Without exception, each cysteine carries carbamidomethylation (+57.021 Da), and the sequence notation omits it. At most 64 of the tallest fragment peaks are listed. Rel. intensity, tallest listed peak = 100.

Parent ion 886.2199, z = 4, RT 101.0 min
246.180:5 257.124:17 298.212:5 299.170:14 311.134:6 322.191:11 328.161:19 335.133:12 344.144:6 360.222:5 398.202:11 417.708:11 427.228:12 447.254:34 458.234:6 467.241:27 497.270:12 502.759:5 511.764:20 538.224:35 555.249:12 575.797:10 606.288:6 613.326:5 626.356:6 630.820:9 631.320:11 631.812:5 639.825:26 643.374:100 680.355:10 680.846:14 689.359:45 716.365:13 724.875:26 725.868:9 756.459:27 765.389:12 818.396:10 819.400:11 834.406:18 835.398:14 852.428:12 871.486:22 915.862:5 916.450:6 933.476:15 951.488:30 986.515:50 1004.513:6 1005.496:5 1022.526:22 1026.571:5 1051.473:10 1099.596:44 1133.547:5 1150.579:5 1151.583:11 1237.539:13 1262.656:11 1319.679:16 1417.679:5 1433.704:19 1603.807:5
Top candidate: QPQNSPLSVAQQVALIYTGINGYLDDLPVSNVK
Est. probability: 99%
Mods: none; Molecular formula: C158H253N41O51; Monoisotopic mass: 3540.8464 Da; Intensity explained: 64%; Protein match: ATP synthase subunit alpha, chloroplastic (atpA, A0T0F1); Taxon: Phaeodactylum tricornutum; Precursor neutral mass: 3540.850 Da; Residues whose order the peaks leave open: Q1-S5, P6-L7, Q12-T18, G19-N21, P28-V29, V32-K33
Interpreted peaks:
m/z 246.180: y2
m/z 360.222: y3
m/z 447.254: y4
m/z 643.374: y6
m/z 322.191: y6 2+
m/z 756.459: y7
m/z 871.486: y8
m/z 986.515: y9
m/z 1099.596: y10
m/z 1262.656: y11
m/z 1319.679: y12
m/z 1603.807: y15
m/z 555.249: b5
m/z 765.389: b7
m/z 852.428: b8
m/z 951.488: b9
m/z 1022.526: b10
m/z 1150.579: b11
m/z 626.356: y6-NH3
m/z 538.224: b5-NH3
m/z 834.406: b8-H2O
m/z 835.398: b8-NH3
m/z 933.476: b9-H2O
m/z 1004.513: b10-H2O
m/z 1005.496: b10-NH3
m/z 1133.547: b11-NH3
m/z 257.124: internal QQ
m/z 298.212: internal ALI
m/z 299.170: internal VAQ
m/z 328.161: internal AQQ
m/z 335.133: internal NGY
m/z 344.144: internal LDD
m/z 398.202: internal PVSN
m/z 427.228: internal VAQQ
m/z 497.270: internal PVSNV

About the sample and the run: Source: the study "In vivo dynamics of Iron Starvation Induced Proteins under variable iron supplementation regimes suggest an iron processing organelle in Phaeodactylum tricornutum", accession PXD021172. Source organism: Phaeodactylum tricornutum. Cleavage enzyme: trypsin. The instrument was Q Exactive Plus.